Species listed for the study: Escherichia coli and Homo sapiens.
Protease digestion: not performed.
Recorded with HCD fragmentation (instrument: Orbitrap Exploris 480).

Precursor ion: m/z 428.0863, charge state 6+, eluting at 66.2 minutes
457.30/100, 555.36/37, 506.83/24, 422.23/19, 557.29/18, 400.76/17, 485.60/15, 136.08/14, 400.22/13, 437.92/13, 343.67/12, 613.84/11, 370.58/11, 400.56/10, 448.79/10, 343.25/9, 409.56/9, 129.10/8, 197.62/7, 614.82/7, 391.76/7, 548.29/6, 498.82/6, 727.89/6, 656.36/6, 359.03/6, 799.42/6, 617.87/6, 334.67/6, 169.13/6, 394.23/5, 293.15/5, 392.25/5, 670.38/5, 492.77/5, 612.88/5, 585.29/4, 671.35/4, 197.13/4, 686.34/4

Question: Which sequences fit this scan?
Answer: ARGHYTIGKEIIDPVLDRIRKL
Posterior probability: 99%

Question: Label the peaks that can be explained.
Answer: 136.08 immonium Y; 169.13 int PV-CO; 197.13 int PV; 293.15 b5 2+; 334.67 b6-H2O 2+; 343.25 y5 2+; 343.67 b6 2+; 370.58 y9 3+; 391.76 y6-H2O 2+; 400.76 y6 2+; 409.56 b11 3+; 422.23 b4; 448.79 y7-NH3 2+; 457.30 y7 2+; 485.60 b13 3+; 492.77 b9 2+; 506.83 y8 2+; 548.29 b10-H2O 2+; 555.36 y9 2+; 557.29 b10 2+; 585.29 b5; 612.88 y10 2+; 613.84 b11 2+; 670.38 b12 2+; 686.34 b6; 727.89 b13 2+; 799.42 b7